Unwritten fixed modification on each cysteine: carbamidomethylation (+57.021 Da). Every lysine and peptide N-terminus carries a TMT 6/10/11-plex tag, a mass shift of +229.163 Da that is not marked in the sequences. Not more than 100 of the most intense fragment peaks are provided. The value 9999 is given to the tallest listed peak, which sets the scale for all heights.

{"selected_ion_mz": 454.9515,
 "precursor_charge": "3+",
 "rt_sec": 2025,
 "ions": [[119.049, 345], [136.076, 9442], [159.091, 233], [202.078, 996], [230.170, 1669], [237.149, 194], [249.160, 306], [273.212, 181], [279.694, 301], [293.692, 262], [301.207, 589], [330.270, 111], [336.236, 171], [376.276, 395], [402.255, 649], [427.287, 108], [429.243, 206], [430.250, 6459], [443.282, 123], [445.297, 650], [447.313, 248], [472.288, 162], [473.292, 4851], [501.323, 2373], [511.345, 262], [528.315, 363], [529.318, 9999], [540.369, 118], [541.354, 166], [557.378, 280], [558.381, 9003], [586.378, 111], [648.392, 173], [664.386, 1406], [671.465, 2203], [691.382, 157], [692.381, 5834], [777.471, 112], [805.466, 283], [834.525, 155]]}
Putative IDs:
* AEVYILS(-h2o)K, probability 90%
Explained intensity: 85%
Stretches of unproven order: none
Fragment assignments:
Y immonium	136.076
cleaved tag	230.170
a1	273.212
y3^2+	279.694
b1	301.207
y4^2+	336.236
y1	376.276
a2	402.255
y2-H2O	427.287
b2	430.250
y2	445.297
a3	501.323
b3	529.318
y3-H2O	540.369
y3-NH3	541.354
y3	558.381
a4	664.386
y4	671.465
b4	692.381
a5	777.471
b5	805.466
y5	834.525

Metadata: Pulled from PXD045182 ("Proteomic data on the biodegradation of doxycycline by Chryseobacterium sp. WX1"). The sample originates from Chryseobacterium sp. P567. Cells lysed in 8 M urea/1% SDS with sonication, BCA quantified, reduced, alkylated, digested; peptides TMT-labelled, pooled, fractionated by high-pH C18 UPLC; fractions analysed on Orbitrap Exploris 480. Conditions of this sample: strain: WX1; material: cells; time: 24 h; medium: doxycycline degradation medium. Digestion of the proteins employed trypsin. Acquisition: HCD on Orbitrap Exploris 480.